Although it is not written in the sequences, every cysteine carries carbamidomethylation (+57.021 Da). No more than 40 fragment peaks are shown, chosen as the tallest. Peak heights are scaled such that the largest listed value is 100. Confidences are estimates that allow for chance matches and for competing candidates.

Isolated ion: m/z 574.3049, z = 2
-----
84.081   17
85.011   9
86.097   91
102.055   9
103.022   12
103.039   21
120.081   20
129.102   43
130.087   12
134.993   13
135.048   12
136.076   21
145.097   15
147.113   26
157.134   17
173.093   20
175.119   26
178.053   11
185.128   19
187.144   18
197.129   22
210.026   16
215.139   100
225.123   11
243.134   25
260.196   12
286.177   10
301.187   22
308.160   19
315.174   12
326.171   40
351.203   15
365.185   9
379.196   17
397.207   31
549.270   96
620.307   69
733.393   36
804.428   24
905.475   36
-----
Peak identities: no assignments
What it could be: not identified

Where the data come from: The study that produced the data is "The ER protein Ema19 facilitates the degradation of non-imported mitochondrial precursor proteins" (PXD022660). Species in the dataset: Chlamydomonas reinhardtii and Saccharomyces cerevisiae. Conditions of this sample: material: cell lysate; medium: full medium with 2% glucose; extract: GFP-Trap co-immunoprecipitation, on-bead tryptic digest. Proteins were proteolysed with trypsin. Run on Q Exactive HF. Fragment m/z values are singly charged equivalents where a charge could be assigned, and as recorded otherwise.